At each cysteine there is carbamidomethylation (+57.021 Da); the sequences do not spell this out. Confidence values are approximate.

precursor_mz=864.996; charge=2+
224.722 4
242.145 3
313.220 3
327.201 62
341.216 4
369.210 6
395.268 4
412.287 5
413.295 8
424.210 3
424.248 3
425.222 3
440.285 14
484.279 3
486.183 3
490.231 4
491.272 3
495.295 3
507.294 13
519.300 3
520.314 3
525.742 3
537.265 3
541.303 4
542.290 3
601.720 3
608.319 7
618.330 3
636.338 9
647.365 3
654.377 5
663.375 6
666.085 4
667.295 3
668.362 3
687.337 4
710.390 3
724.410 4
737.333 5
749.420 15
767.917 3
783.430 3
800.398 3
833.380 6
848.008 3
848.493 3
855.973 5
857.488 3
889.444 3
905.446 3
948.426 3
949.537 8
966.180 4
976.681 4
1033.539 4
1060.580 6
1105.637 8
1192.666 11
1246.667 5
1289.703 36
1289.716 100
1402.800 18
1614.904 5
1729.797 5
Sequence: VLNLPSGVTVLEFNVK (very strong)
Calculated mass: 1727.9822 Da; Share of listed intensity explained: 56%; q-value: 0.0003; Protein: Complement C5 (C5, P01031); Protein positions: 421-436; Precursor neutral mass: 1727.977 Da; Cleavage: one end was not made by the enzyme
Interpreted peaks:
y4	507.294
y5	636.338
y6	749.420
y7	848.493
y8	949.537
y10	1105.637
y11	1192.666
y12	1289.716
y13	1402.800
b3	327.201
b4	440.285
y5-H2O	618.330
b5-NH3	520.314
b7-H2O	663.375
internal EFNV	490.231
internal PSGVTV	541.303

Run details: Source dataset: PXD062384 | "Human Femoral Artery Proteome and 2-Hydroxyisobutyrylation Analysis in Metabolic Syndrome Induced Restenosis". Sample: Homo sapiens. The study examines how metabolic syndrome relates to restenosis after stenting in peripheral arterial disease, profiling the proteome and lysine 2-hydroxyisobutyrylation (Khib) in human femoral artery tissue. Whole-proteome and Khib-modified peptide analyses were performed on restenotic vessels from patients with and without metabolic syndrome. The protease here was trypsin. Instrument used: timsTOF Pro. Multiply charged fragments may be listed at their singly charged m/z, since the data were charge-deconvoluted.